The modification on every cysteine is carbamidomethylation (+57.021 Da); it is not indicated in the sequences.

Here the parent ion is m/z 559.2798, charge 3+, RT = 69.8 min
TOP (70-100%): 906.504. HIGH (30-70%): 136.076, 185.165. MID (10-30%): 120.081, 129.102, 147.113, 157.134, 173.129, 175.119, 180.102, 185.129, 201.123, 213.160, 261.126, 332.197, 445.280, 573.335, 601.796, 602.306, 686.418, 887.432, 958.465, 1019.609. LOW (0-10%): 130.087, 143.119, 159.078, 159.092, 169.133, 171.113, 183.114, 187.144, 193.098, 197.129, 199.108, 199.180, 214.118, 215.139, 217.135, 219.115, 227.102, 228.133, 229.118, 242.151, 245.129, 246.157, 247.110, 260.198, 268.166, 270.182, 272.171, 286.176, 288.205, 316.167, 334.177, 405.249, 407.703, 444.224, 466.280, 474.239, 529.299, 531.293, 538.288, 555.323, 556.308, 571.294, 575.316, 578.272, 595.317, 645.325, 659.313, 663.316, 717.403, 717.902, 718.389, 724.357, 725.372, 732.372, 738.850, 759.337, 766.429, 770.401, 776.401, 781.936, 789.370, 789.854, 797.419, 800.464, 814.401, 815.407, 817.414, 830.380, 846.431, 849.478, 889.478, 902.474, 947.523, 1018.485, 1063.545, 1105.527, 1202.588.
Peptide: LM(+15.99)VNPFAYEEYRK
Confidence in the match: 99%
PTMs: oxidation on M2
Chemical formula: C77H114N18O22S
Monoisotopic mass: 1674.8076 Da
Error: +6.0 ppm
Explained intensity: 26%
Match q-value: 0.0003
Protein's organism: Homo sapiens
Neutral mass: 1674.818 Da
Assignments:
ion	m/z
y1	147.113
y3	466.280
y4	595.317
y5	724.357
y6	887.432
y6^2	444.224
y7	958.465
y8	1105.527
y9	1202.588
y9^2	601.796
b2	261.126
b4	474.239
b5	571.294
y1-H2O	129.102
y1-NH3	130.087
b2-CH4SO	197.129
a3	332.197
internal-PFA	316.167
immonium F	120.081
immonium Y	136.076

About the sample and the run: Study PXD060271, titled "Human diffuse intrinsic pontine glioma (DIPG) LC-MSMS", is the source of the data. The sample is from Homo sapiens. The enzyme used for digestion was trypsin. Run on Q Exactive HF, fragmented with HCD.